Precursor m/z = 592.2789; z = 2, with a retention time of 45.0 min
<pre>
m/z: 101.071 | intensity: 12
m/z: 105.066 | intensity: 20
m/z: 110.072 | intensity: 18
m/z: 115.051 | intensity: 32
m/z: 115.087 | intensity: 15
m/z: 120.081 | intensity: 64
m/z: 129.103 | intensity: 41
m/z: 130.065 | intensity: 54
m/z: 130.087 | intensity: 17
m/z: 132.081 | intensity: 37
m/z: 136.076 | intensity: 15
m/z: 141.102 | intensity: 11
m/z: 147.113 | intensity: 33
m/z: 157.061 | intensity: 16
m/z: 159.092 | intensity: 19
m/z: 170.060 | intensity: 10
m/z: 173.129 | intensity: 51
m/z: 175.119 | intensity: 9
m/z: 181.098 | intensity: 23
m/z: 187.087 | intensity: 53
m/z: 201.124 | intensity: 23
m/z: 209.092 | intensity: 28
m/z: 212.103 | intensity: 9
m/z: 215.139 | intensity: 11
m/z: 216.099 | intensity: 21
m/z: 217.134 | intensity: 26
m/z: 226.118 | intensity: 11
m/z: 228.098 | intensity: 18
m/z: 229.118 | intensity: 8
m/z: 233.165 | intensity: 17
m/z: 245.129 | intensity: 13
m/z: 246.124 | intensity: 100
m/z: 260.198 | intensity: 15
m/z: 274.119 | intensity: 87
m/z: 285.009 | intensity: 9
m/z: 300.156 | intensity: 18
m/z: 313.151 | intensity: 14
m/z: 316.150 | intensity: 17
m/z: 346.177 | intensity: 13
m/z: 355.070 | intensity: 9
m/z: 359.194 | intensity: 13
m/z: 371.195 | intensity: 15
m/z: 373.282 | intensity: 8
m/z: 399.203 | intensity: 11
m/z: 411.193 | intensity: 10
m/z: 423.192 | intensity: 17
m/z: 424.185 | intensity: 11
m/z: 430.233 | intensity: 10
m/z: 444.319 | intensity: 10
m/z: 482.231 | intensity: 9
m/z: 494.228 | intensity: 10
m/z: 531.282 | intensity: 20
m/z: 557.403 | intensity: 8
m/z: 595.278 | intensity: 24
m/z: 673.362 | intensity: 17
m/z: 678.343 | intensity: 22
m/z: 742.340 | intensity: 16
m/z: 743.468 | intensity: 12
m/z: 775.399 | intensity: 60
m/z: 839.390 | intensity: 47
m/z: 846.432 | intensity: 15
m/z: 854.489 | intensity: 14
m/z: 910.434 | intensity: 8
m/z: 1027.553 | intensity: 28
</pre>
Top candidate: SWAPFTAM[Oxidation]EK 99%
Mods: oxidation on M8
Molecular formula: C54H78N12O16S
Calculated mass: 1182.5379 Da
Mass error: +4.5 ppm
Protein: Carbamoyltransferase YgeW (HMPREF9195_00459, A0AA87TH88)
Residues: 272-281
Observed mass: 1182.543 Da
Order taken from the database: S1-W2, M8-E9
Assignments:
120.081 immonium F
129.103 y1-H2O
130.087 y1-NH3
147.113 y1
159.092 immonium W
246.124 a2
274.119 b2
346.177 int. PFT
359.194 y3-CH4SO
411.193 y7-H2O^2+
423.192 y3
430.233 y4-CH4SO
494.228 y4
531.282 y5-CH4SO
595.278 y5
678.343 y6-CH4SO
742.340 y6
775.399 y7-CH4SO
839.390 y7
846.432 y8-CH4SO
910.434 y8

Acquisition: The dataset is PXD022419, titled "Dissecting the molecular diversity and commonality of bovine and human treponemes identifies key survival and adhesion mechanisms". The sample: material: cell pellet. Cleaved with trypsin. Source instrument: Q Exactive.